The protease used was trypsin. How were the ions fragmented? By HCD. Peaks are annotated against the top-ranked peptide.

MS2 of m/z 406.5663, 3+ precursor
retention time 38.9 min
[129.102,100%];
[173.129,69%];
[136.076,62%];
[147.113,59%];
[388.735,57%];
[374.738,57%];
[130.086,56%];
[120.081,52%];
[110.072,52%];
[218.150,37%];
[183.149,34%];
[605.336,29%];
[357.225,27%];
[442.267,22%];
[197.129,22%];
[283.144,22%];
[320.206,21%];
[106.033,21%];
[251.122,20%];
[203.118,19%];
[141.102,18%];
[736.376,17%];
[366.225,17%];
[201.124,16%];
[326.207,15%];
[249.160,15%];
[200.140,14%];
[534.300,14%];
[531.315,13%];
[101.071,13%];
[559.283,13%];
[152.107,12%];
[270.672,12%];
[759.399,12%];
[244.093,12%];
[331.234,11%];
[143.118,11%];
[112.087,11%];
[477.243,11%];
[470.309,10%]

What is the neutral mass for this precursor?
Mass (neutral) 1216.677 Da, computed as (m/z − 1.00728) × 3.

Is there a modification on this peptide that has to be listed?
No, there is none to report.

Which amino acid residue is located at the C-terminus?
Lysine, K.

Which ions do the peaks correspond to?
147.113 y1 +K, 218.150 y2 +A, 331.234 y3 +I, 201.124 b2 +SL, 357.225 b3 +R, 470.309 b4 +L, 759.399 b7 +SSD, 129.102 y1-H2O, 130.086 y1-NH3, 200.140 y2-H2O, 442.267 y4-NH3, 173.129 a2, 101.071 Q immonium, 112.087 R-NH3 immonium

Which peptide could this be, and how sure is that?
SLRLSSDQIAK
Reliability: very strong
Alternative assignments: -